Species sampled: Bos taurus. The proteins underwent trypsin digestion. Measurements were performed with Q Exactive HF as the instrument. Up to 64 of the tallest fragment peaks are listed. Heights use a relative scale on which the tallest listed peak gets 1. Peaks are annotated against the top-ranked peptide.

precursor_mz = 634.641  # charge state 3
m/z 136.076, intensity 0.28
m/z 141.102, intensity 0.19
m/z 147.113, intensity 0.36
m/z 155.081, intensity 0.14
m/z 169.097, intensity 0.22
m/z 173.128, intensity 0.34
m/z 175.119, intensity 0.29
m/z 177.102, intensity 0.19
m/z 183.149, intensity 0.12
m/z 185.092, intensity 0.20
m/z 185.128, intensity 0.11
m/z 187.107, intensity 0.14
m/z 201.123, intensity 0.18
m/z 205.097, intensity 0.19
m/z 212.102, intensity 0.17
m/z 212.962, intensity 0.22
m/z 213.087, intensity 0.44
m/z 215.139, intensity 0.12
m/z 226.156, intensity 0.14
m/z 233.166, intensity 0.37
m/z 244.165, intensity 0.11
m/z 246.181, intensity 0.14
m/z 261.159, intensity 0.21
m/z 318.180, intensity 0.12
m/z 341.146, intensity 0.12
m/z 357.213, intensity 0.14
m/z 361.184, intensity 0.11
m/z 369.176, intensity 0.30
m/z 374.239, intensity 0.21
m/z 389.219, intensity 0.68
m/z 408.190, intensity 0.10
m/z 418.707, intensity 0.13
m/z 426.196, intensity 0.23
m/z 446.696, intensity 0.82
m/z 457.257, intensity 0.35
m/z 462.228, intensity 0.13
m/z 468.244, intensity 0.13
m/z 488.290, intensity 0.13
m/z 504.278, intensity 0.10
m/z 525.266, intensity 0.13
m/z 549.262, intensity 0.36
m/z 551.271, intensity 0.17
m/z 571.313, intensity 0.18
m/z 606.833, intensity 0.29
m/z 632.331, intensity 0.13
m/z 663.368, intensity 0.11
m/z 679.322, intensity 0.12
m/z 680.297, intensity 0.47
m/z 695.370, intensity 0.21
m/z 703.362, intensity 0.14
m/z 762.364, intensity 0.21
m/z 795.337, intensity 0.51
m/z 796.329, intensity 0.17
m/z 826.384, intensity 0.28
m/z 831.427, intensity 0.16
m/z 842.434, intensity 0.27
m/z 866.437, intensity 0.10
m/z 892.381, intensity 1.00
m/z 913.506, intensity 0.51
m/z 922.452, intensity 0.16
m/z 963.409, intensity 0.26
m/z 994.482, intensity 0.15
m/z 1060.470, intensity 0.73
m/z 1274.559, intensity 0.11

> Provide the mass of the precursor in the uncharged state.
By the relation M = (m/z − 1.00728) × 3, M is 1900.901 Da.

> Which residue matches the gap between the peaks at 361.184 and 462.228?
Gap: 101.044 | Match: threonine (T) | Residue mass: 101.048

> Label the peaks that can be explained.
175.119 y1, 177.102 a2, 205.097 b2, 212.102 internal GPG, 318.180 b3, 361.184 y3, 369.176 internal PGVD, 446.696 y8^2, 462.228 y4, 468.244 internal PGVDV, 549.262 y5, 680.297 y6, 795.337 y7, 842.434 b9, 892.381 y8, 963.409 y9, 1060.470 y10, 1274.559 y12

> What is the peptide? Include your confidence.
GFIGPGVDVPAPDMSTGER [99%]

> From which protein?
Glutamate dehydrogenase 1, mitochondrial (GLUD1, P00366), residues 213 to 231 (not unique: other genes encoding it, 1).

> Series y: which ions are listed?
y1, y3, y4, y5, y6, y7, y8, y9, y10 and y12.